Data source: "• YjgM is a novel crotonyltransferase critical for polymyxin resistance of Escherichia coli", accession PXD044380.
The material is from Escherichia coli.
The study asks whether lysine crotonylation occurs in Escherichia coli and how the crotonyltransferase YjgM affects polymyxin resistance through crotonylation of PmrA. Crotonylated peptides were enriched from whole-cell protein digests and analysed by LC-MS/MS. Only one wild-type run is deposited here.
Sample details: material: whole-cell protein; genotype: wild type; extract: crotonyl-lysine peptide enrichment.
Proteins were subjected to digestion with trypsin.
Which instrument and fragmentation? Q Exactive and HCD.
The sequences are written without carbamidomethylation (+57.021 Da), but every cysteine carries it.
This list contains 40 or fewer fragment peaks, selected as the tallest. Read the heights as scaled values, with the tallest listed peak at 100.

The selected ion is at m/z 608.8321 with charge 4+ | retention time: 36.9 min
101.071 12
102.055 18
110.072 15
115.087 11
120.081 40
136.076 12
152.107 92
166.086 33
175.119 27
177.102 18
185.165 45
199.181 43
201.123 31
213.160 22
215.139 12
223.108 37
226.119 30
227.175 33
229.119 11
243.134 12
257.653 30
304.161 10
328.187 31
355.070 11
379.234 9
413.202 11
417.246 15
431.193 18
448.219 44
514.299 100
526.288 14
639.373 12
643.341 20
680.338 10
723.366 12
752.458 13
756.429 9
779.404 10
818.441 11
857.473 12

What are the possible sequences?
LVDIEQVSSTHAK[Crotonyl]VTLEPLER
Conf.: 99%

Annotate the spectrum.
{"514.299": "y4", "185.165": "a2", "328.187": "b3", "257.653": "y4^2", "175.119": "y1", "213.160": "b2", "643.341": "y5", "102.055": "immonium E", "110.072": "immonium H", "417.246": "y3", "857.473": "y7", "101.071": "immonium Q", "818.441": "y14^2", "304.161": "y2", "756.429": "y6"}

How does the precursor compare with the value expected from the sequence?
A theoretical m/z of 608.8312 puts the error at +1.4 ppm.

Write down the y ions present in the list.
y1, y2, y3, y4, y5, y6, y7 and y14.

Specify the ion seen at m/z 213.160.
Identity of m/z 213.160: b2 - the first 2 residues (LV), charge 1+.